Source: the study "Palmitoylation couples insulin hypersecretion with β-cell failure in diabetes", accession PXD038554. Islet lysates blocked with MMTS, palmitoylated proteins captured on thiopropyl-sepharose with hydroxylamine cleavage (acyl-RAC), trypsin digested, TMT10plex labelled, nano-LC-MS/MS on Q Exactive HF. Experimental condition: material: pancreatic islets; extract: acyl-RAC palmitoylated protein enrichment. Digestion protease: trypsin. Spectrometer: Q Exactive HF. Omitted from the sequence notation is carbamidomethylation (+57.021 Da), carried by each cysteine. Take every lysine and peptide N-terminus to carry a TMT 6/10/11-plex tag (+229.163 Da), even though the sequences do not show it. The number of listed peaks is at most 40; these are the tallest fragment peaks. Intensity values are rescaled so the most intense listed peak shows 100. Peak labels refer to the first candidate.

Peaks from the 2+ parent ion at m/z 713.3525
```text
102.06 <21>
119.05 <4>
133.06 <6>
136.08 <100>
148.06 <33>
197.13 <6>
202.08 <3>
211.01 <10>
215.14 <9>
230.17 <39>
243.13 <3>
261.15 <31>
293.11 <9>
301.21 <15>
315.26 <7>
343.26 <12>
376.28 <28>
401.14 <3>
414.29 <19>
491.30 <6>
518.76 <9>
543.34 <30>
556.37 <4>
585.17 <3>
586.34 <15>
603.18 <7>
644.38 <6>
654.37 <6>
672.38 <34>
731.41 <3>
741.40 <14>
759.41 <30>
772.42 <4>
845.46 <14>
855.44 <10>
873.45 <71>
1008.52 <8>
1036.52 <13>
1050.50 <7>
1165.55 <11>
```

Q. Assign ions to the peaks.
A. 102.06 imm E, 136.08 imm Y, 148.06 y1, 202.08 int. SN, 230.17 tag ion, 243.13 y2-H2O, 261.15 y2, 293.11 int. YE, 301.21 b1, 414.29 b2, 543.34 b3, 644.38 a4, 654.37 b4-H2O, 672.38 b4, 731.41 a5, 741.40 b5-H2O, 759.41 b5, 845.46 a6, 855.44 b6-H2O, 873.45 b6, 1008.52 a7, 1036.52 b7, 1165.55 b8

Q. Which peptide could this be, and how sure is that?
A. ALEESNYELE (secure, 99%)

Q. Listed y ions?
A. y1 and y2.

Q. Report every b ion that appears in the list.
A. b1, b2, b3, b4, b5, b6, b7 and b8.